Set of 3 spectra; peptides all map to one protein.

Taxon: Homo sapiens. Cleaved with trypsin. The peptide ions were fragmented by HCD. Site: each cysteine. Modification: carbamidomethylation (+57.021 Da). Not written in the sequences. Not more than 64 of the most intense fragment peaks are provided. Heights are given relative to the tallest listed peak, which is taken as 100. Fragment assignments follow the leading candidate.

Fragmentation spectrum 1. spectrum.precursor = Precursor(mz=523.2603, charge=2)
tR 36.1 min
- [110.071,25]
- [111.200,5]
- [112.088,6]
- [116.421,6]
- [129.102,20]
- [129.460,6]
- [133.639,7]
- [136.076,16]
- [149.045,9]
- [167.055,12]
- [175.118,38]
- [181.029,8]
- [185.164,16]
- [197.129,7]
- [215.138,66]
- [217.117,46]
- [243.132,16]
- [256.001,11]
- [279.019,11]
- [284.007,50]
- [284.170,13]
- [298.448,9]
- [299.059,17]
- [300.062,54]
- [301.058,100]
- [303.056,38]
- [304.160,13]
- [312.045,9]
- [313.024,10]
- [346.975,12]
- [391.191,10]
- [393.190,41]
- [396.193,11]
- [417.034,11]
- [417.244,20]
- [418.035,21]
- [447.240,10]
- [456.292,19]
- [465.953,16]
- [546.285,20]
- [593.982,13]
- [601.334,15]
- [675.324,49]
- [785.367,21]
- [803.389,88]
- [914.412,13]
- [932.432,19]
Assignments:
112.088 imm. R-NH3
175.118 y1
215.138 a2
243.132 b2
304.160 y2
393.190 y6-H2O^2
417.244 y3
546.285 y4
675.324 y5
785.367 y6-H2O
803.389 y6
914.412 y7-H2O
932.432 y7
Top candidate: LEQEQ[Deamidated]LER [0.99]

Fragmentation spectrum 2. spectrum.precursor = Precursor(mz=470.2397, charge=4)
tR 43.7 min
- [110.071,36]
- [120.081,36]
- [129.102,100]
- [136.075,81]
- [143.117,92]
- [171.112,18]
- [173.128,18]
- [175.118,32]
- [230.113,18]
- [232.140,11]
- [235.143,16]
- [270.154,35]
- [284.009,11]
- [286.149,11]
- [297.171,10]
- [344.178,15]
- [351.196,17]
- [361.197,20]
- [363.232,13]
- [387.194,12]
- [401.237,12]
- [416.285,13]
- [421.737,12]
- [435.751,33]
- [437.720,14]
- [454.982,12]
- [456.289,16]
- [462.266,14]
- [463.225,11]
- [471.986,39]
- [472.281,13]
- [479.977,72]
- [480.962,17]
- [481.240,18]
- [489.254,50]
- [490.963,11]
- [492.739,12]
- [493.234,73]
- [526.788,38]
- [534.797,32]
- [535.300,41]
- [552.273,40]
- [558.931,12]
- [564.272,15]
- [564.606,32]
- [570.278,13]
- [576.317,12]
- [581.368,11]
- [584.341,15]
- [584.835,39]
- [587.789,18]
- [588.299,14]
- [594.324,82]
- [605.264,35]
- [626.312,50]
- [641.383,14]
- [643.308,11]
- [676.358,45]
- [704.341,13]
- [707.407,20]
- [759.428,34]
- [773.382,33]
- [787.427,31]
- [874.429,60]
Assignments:
110.071 imm. H
120.081 imm. F
136.075 imm. Y
143.117 a2
171.112 b2
175.118 y1
230.113 internal TQ
361.197 y2
387.194 y5^2
437.720 y6^2
462.266 b4
489.254 y3
492.739 y7-H2O^2
493.234 y7-NH3^2
552.273 y8^2
576.317 b5
587.789 y9^2
626.312 y4
643.308 y10-NH3^2
773.382 y5
874.429 y6
Top candidate: GLKYNQATQTFHQWR [0.99]

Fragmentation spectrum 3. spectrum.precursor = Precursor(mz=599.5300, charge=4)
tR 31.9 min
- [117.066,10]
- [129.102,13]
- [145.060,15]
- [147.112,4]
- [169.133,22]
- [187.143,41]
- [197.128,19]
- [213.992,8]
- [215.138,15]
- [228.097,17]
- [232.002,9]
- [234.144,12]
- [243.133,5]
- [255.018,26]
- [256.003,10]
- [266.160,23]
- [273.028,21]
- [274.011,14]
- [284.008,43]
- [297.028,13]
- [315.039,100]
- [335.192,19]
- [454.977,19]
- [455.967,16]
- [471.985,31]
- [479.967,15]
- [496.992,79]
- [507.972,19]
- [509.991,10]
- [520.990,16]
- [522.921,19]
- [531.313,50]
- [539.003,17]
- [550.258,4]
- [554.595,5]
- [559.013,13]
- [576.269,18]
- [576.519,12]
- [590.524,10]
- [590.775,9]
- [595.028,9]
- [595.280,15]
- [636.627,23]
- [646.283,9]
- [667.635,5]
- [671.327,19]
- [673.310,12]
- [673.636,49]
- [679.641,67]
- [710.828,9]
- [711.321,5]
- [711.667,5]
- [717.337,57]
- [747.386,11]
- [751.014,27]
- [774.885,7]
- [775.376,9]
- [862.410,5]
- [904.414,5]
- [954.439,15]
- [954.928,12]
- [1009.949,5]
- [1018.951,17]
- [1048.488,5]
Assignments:
117.066 a2
129.102 y1-H2O
145.060 b2
147.112 y1
228.097 b3-H2O
234.144 y2
266.160 y5^2
335.192 y3
531.313 y5
595.028 precursor-H2O^4
595.280 precursor-NH3^4
636.627 y17^3
679.641 y18^3
710.828 y13^2
717.337 y19^3
747.386 y7
751.014 y20^3
862.410 y8
954.439 y17^2
1009.949 y18-H2O^2
1018.951 y18^2
1048.488 y10
Top candidate: GSTIETEQ[Deamidated]KEDKGEDSEPVTSK [0.90]; else GSTIETEQKEDKGEDSEPVTSK via the M+1 peak [0.10]
The 1 Da shift has two readings: isotope or deamidation.

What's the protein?
Protein enabled homolog (ENAH, Q8N8S7).

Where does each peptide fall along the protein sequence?
GLKYNQATQTFHQWR (67-81), LEQEQLER (186-193), GSTIETEQKEDKGEDSEPVTSK (462-483).

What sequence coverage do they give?
Together they cover 45 out of 591 residues (8%).